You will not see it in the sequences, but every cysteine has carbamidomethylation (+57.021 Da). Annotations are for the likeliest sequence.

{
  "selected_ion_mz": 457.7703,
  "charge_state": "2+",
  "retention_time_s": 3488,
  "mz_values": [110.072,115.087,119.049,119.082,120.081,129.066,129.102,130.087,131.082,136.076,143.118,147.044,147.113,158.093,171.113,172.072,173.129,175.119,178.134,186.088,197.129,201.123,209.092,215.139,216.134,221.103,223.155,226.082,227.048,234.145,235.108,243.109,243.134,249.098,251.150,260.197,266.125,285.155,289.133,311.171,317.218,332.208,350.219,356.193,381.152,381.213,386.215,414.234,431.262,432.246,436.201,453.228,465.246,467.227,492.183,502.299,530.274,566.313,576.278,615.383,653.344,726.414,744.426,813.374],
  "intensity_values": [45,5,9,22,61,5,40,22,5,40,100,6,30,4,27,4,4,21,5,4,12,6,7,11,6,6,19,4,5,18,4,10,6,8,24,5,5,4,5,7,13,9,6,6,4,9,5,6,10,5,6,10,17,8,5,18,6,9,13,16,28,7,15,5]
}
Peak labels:
y1-H2O	129.102
y1-NH3	130.087
a2	143.118
y1	147.113
b2	171.113
y4^2+	216.134
ANG internal	243.109
y2	260.197
NGI internal	285.155
y3	317.218
LANG internal	356.193
y4-NH3	414.234
y4	431.262
y5	502.299
y6	615.383
y7-H2O	726.414
y7	744.426
Peptide: GLELANGIK 0.99
Mods: none; Formula: C40H71N11O13; Precursor error: +3.0 ppm; Matched intensity: 39%; Source protein: Insulin-degrading enzyme (Ide, Q9JHR7); Location: 66-74
Likely interfering peptide: TCSLFMR [z=2] - y1 175.119, y3 453.228, y4 566.313, y5 653.344, y6 813.374

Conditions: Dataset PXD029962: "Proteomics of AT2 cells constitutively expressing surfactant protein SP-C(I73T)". The sample is from Mus musculus. Enzyme: trypsin. Spectra from Q Exactive HF, fragmentation method HCD.